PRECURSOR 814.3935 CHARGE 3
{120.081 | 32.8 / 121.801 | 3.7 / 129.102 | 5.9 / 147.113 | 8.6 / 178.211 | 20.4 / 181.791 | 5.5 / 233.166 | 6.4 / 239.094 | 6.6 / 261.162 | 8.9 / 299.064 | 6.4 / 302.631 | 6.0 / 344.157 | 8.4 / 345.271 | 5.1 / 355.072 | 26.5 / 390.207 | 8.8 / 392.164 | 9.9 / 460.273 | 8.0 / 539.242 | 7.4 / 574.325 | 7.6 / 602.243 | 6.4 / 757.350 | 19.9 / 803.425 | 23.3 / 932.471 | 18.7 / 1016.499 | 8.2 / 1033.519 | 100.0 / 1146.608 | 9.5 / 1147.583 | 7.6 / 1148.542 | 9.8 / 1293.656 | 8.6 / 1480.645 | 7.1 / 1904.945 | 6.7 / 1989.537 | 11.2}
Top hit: AGQSLEGNPFM[+15.9949]FITETQNEALK, fairly high, 90%
Modifications: oxidation on M11
Matched intensity: 69%
Taxon: Trichoplusia ni
Stretches of unproven order: A1-S4, L5-N8, P9-M11, T16-Q17, E19-L21
What each peak is: 120.08 = imm. F, 129.10 = y1-H2O+, 147.11 = y1+, 233.17 = internal FI-CO, 261.16 = internal FI, 344.16 = b4+, 392.16 = internal PFM[+15.9949], 460.27 = y4+, 574.33 = y5+, 757.35 = b8+, 803.43 = y7+, 932.47 = y8+, 1016.50 = y9-NH3+, 1033.52 = y9+, 1146.61 = y10+, 1148.54 = y20-NH3++, 1293.66 = y11+

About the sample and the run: Species listed for the study: Spodoptera frugiperda and Trichoplusia ni. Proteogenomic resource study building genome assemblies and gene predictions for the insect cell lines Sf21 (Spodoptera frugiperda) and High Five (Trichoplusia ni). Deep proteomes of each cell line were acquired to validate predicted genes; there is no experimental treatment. The enzyme used for digestion was trypsin. The peak lists were processed by MaxQuant, which moves fragments of known charge to their 1+ m/z.